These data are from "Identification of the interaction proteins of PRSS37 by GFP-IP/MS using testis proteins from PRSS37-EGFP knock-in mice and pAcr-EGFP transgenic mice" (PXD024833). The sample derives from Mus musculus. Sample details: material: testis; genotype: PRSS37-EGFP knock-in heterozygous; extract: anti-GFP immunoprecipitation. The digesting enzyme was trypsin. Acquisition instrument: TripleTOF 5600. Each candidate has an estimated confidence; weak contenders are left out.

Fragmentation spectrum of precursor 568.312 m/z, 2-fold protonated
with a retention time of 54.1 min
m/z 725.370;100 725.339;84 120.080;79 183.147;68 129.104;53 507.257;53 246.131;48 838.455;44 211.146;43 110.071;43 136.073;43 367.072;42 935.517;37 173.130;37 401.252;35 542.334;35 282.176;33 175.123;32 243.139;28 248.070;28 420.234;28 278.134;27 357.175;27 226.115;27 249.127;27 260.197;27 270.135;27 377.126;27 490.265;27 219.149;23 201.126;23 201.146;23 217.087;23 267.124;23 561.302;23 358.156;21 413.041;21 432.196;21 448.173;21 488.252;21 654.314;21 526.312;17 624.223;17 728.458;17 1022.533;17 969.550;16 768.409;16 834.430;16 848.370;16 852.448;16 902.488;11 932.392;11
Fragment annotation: 260.197 = y2+ | 420.234 = y3+ | 507.257 = y4+ | 725.370 = y6+ | 838.455 = y7+ | 935.517 = y8+ | 201.126 = b2+ | 129.104 = y1-H2O+ | 173.130 = a2+ | 120.080 = imm. F
Sequence: SLPIAFSC(+57.02)LK - very high
Mods: carbamidomethylation on C8
Chemical formula: C52H86N12O14S
Monoisotopic mass: 1134.6107 Da
Cleavages seen: 6 of 9
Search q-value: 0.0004
Protein: Predicted gene 5901 (Gm5901, D3YVJ1)
Position in protein: 190-199
Protein's organism: Mus musculus
Measured neutral mass: 1134.609 Da
Stretches of unproven order: S1-L2, A5-F6, L9-K10